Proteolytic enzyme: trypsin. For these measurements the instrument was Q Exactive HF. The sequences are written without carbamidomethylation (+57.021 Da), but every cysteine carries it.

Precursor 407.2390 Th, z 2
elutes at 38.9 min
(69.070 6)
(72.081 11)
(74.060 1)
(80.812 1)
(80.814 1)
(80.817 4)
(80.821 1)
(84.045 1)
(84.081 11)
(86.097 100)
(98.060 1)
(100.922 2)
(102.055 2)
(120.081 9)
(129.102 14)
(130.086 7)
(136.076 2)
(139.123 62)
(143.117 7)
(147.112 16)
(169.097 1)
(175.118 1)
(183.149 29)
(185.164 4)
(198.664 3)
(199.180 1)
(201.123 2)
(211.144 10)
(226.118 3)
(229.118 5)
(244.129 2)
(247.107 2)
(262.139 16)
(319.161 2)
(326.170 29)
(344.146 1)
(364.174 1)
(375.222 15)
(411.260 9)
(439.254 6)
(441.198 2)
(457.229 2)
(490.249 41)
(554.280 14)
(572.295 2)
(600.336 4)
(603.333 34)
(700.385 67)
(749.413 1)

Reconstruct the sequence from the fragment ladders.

The 2+ precursor ion, m/z 407.2390, has neutral mass 812.463 Da.

y ions, from the C-terminus, starting at water plus a proton (19.018):
y1 147.112: +128.094 = K
y2 262.139: +115.027 = D
y3 375.222: +113.083 = L/I
y4 490.249: +115.027 = D
y5 603.333: +113.084 = L/I
y6 700.385: +97.052 = P
The last y ion falls 113.09 short of MH+, which corresponds to L/I

b series | from N-terminus | start H+ (1.007):
b2 211.144: +210.137 = maybe L/I + P; order not shown
b4 439.254: +228.110 = maybe D + L/I, or E + V, or M + P; order not shown
The last b ion falls 356.21 short of MH+ minus water, which corresponds to an unresolved gap

The spectrum is assigned to IPIDIDK, calculated mass 812.464 Da. Telling L from I takes more than these masses.

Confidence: almost certain, 99%
Fragment ions: 86.097: immonium L/I; 700.385: y6; 490.249: y4; 603.333: y5; 326.170: int(PID); 183.149: a2; 147.112: y1; 262.139: y2; 375.222: y3; 129.102: y1-H2O; 554.280: int(PIDID); 84.081: immonium K-NH3; 211.144: b2; 411.260: a4; 130.086: y1-NH3; 439.254: b4; 229.118: int(ID); 201.123: int(ID-CO); 244.129: y2-H2O; 457.229: int(IDID); 344.146: int(DID)